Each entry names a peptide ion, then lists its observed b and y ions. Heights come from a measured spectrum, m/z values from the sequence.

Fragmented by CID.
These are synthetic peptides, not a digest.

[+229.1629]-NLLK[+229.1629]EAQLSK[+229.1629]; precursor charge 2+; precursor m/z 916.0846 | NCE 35
344.213 276 b1
376.276 413 y1
457.297 362 b2
463.308 655 y2
528.845 69 b5(2+)
564.363 34 b6(2+)
570.381 344 b3
576.392 448 y3
628.392 241 b7(2+)
631.398 207 y7(2+)
684.934 190 b8(2+)
687.940 276 y8(2+)
704.450 310 y4
728.450 172 b9(2+)
744.482 482 y9(2+)
775.488 999 y5
904.530 344 y6
927.639 534 b4
1056.682 930 b5
1127.719 396 b6
1255.777 740 b7
1261.788 672 y7
1368.861 586 b8
1374.872 362 y8
1455.894 413 b9
1487.956 241 y9

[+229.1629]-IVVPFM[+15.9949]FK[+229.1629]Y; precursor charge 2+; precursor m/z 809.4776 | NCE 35
343.254 370 b1
442.323 689 b2
539.339 90 y2
541.391 999 b3
588.820 30 y7(2+)
638.444 10 b4
686.407 220 y3
718.941 140 b8(2+)
785.512 50 b5
833.443 30 y4
932.548 30 b6
980.511 20 y5
1077.564 839 y6
1079.616 40 b7
1176.632 210 y7
1275.701 200 y8

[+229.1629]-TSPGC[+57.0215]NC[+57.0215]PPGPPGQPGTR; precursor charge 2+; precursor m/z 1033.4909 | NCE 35
331.218 50 b1
418.250 170 b2
430.241 280 y4
530.780 40 y11(2+)
558.299 10 y5
572.324 40 b4
615.321 40 y6
712.374 140 y7
732.355 90 b5
809.426 440 y8
824.870 220 y16(2+)
846.398 180 b6
866.448 190 y9
868.386 90 y17(2+)
963.501 350 y10
1006.428 769 b7
1060.553 999 y11
1103.481 100 b8
1200.534 20 b9
1220.584 210 y12
1257.555 380 b10
1334.627 120 y13
1354.608 40 b11
1494.658 30 y14
1508.682 30 b13
1551.679 60 y15
1636.741 270 b14
1648.732 390 y16
1735.764 160 y17
1891.863 50 b17

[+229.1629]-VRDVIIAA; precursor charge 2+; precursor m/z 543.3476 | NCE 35
161.092 20 y2
274.176 20 y3
329.239 10 b1
350.221 90 b4(2+)
406.763 320 b5(2+)
463.305 829 b6(2+)
485.340 160 b2
486.329 30 y5
498.824 999 b7(2+)
600.367 110 b3
601.356 30 y6
699.435 30 b4
757.457 10 y7
812.519 200 b5
925.603 160 b6

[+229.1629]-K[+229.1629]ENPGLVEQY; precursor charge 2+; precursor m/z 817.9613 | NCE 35
310.140 40 y2
439.182 40 y3
492.798 220 b5(2+)
538.251 40 y4
549.340 500 b6(2+)
587.428 50 b1
598.874 480 b7(2+)
663.395 889 b8(2+)
708.356 20 y6
716.471 150 b2
727.424 999 b9(2+)
805.409 180 y7
830.514 330 b3
919.452 50 y8
927.566 20 b4
984.588 50 b5
1048.495 10 y9
1097.672 200 b6
1196.740 220 b7
1325.783 130 b8